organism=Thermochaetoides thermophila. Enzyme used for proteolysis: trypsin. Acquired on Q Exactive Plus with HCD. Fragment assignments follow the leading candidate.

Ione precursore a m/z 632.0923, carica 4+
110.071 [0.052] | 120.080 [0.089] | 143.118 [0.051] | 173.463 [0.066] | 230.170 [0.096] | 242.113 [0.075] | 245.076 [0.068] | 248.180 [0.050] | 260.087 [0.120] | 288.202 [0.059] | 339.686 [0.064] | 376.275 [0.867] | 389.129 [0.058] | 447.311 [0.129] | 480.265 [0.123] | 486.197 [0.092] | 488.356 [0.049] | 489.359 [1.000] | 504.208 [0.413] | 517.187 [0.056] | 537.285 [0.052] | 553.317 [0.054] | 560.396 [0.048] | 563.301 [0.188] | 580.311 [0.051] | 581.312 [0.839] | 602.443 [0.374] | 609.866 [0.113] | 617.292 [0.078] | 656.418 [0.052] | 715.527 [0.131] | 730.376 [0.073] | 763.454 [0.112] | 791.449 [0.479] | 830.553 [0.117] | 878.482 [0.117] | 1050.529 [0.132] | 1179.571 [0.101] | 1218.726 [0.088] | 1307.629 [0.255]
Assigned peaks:
| m/z | ion |
|---|---|
| 489.36 | y(2)+ |
| 376.28 | y(1)+ |
| 581.31 | b(3)+ |
| 791.45 | b(5)+ |
| 504.21 | internal-PGSFD |
| 602.44 | y(3)+ |
| 1307.63 | b(10)+ |
| 563.30 | b(3)-H2O+ |
| 1050.53 | b(8)+ |
| 715.53 | y(4)+ |
| 480.27 | b(2)+ |
| 260.09 | internal-SGD |
| 830.55 | y(5)+ |
| 878.48 | b(6)+ |
| 609.87 | y(9)++ |
| 763.45 | a(5)+ |
| 1179.57 | b(9)+ |
| 230.17 | tag ion |
| 120.08 | imm F |
| 1218.73 | y(9)+ |
| 617.29 | internal-PGSFDL |
| 242.11 | internal-PGS |
| 245.08 | internal-DE |
| 389.13 | internal-SGDE |
| 553.32 | a(3)+ |
First choice: [TMT6plex]-SYTPISGDEQPGSFDLLIK[TMT6plex]
Confidence: 0.99
Modifications: a TMT 6/10/11-plex tag on the N-terminus and a TMT 6/10/11-plex tag on K19
Formula: C109[13C]8H183N23[15N]2O36
Theoretical neutral mass: 2524.3467 Da
Bonds covered: 12 of 18
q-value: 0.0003
Source protein: NADH-cytochrome b5 reductase (CTHT_0022690, G0S4G1)
Organism: Chaetomium thermophilum
Measured neutral mass: 2524.340 Da